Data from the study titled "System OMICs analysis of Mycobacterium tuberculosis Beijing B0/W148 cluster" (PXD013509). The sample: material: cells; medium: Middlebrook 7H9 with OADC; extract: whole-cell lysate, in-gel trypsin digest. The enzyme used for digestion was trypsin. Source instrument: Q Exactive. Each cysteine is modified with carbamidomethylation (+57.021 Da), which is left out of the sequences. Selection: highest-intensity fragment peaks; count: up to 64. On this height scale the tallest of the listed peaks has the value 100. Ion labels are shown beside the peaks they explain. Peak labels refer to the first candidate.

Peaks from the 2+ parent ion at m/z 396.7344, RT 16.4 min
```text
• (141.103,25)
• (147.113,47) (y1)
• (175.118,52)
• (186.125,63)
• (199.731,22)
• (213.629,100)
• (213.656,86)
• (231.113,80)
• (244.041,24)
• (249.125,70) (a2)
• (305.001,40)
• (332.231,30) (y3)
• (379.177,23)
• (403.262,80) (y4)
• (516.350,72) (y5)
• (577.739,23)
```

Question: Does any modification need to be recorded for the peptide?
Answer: None.

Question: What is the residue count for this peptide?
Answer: A total of 7 residues.

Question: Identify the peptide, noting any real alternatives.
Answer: EFLAGKK (95%)

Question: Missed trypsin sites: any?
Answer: Cleavage did not occur after K6; the total is 1.

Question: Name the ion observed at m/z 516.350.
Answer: The signal at m/z 516.350 corresponds to y5, namely the last 5 residues (LAGKK), charge 1+.

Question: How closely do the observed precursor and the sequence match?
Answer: We calculate m/z 396.7343, so the error is +0.1 ppm.

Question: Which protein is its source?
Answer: Reductase (thcD_1, A0A654T4B2), residues 51 to 57; it is shared, with other genes numbering 1.